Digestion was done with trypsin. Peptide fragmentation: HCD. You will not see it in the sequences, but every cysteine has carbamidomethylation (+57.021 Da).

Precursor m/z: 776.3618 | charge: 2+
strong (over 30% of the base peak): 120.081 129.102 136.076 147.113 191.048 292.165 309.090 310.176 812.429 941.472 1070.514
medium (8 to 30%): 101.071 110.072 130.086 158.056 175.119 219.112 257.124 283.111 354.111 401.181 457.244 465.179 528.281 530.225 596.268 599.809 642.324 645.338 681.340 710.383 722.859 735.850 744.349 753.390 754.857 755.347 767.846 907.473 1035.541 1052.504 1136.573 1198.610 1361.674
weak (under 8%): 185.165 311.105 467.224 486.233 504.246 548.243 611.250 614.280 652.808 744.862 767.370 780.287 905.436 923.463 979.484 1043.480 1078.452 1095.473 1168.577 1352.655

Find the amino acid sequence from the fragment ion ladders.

At charge 2+, a precursor m/z of 776.3618 gives a neutral mass of 1550.709 Da.

The y ions, taken from the C-terminus, build up from water plus a proton (19.018):
y1 147.113: +128.095 = K
y2 310.176: +163.063 = Y
y3 457.244: +147.068 = F
y4 528.281: +71.037 = A
y5 642.324: +114.043 = N
y7 812.429: +170.105 = maybe A + V, or G + L/I; order not shown
y8 941.472: +129.043 = E
y9 1070.514: +129.042 = E
y10 1198.610: +128.096 = K
y11 1361.674: +163.064 = Y
Remaining mass between the last y ion and MH+: 190.04 = M(+15.99) with the terminal +43.01

b ions read from the N-terminal end; the starting point is a proton (1.007):
b1 191.048: +190.041 = M(+15.99) with the terminal +43.01
b2 354.111: +163.063 = Y
b4 611.250: +257.139 = maybe E + K, or R + T; order not shown
b? 1095.473: +484.223 = a gap (residues unknown)
From the end of the b ladder to the whole peptide (MH+, less water): 438.23 = a gap (residues unknown)

These steps get as far as [+43.0058]-M[+15.9949]YKEE{170.105}NAFYK, leaving the gaps open.

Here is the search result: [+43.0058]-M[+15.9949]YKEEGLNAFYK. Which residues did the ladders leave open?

170.105 Da is GL, whose residues add up to 170.106.
Whole peptide: calculated 1550.708 Da, measured 1550.709.

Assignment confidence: strong, 90%
Fragment matches:
imm(F)	120.081
y1-H2O	129.102
y1-NH3	130.086
imm(Y)	136.076
y1	147.113
b1	191.048
int AF	219.112
y2-H2O	292.165
y2	310.176
b2	354.111
y3	457.244
b3-NH3	465.179
y4	528.281
b9++	548.243
y10++	599.809
b4	611.250
y5	642.324
y11++	681.340
p-NH3++	767.846
b6-NH3	780.287
y7	812.429
y8-H2O	923.463
y8	941.472
y9-H2O	1052.504
y9	1070.514
b9-NH3	1078.452
b9	1095.473
y10	1198.610
y11	1361.674